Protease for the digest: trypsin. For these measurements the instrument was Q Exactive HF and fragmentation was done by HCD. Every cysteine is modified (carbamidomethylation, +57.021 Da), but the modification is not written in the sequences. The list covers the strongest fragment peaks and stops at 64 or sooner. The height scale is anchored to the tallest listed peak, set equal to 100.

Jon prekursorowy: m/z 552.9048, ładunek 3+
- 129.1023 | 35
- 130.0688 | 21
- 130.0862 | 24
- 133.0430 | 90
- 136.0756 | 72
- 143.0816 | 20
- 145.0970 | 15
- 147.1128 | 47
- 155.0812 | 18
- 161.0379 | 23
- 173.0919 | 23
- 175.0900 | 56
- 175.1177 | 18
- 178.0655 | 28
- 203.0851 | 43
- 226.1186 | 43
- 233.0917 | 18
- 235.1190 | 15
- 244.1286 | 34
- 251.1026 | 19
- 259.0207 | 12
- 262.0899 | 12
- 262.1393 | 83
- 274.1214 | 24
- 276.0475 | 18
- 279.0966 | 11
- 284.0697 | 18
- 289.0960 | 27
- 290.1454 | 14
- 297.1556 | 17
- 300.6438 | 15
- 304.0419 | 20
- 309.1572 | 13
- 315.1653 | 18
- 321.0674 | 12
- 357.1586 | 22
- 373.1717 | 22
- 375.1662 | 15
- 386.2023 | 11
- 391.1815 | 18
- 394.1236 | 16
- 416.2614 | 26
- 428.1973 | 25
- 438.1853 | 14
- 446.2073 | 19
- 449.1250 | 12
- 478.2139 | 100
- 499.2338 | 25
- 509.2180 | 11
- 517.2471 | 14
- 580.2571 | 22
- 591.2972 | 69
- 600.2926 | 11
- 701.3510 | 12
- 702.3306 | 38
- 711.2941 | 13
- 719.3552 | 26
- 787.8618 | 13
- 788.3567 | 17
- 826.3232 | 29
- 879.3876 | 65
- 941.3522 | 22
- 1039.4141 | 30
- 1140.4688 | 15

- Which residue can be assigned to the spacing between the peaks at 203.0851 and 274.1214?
  The match is alanine (A): gap 71.0363, residue mass 71.0371.

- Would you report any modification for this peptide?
  No, none to report.

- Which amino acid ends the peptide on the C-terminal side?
  Lysine, symbol K.

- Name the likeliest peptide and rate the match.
  MAATAATCCQLSEDK (firm)

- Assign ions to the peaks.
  {"129.1023": "y1-H2O+", "130.0862": "y1-NH3+", "133.0430": "C(cam) immonium", "143.0816": "int AA", "145.0970": "int AT-CO", "147.1128": "y1+", "155.0812": "int AT-H2O", "173.0919": "int AT", "175.0900": "a2+", "203.0851": "b2+", "244.1286": "y2-H2O+", "262.1393": "y2+", "274.1214": "b3+", "289.0960": "int CQ", "315.1653": "int AATA", "321.0674": "int CC", "357.1586": "b4-H2O+", "373.1717": "y3-H2O+", "375.1662": "b4+", "391.1815": "y3+", "428.1973": "b5-H2O+", "446.2073": "b5+", "449.1250": "int CCQ", "478.2139": "y4+", "499.2338": "b6-H2O+", "517.2471": "b6+", "591.2972": "y5+", "701.3510": "y6-H2O+", "702.3306": "y6-NH3+", "719.3552": "y6+", "879.3876": "y7+", "1039.4141": "y8+", "1140.4688": "y9+"}

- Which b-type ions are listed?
  b2, b3, b4, b5 and b6.

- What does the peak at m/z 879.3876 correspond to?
  m/z 879.3876 is labelled y7+, which refers to the last 7 residues (CQLSEDK), charge 1+.